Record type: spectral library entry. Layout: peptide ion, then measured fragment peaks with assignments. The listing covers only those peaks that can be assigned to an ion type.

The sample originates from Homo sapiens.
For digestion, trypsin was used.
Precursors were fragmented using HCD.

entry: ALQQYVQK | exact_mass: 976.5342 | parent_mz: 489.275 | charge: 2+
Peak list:
101.071:373 immonium Q
129.102:275 y1-H2O
130.086:182 y1-NH3
136.075:146 immonium Y
147.112:222 y1
157.133:999 a2
185.128:296 b2
200.139:18 internal VQ-CO
228.134:61 internal VQ
235.144:19 internal YV-CO
242.148:81 internal LQ
257.124:127 internal QQ
258.143:184 y2-NH3
263.140:15 internal YV
275.171:180 y2
313.186:22 b3
374.237:164 y3
391.196:82 internal QYV
420.186:43 internal QQY
519.253:52 internal QQYV
537.304:199 y4
648.334:112 y5-NH3
665.360:183 y5
776.393:273 y6-NH3
793.420:227 y6
$$$$
Probability: 99%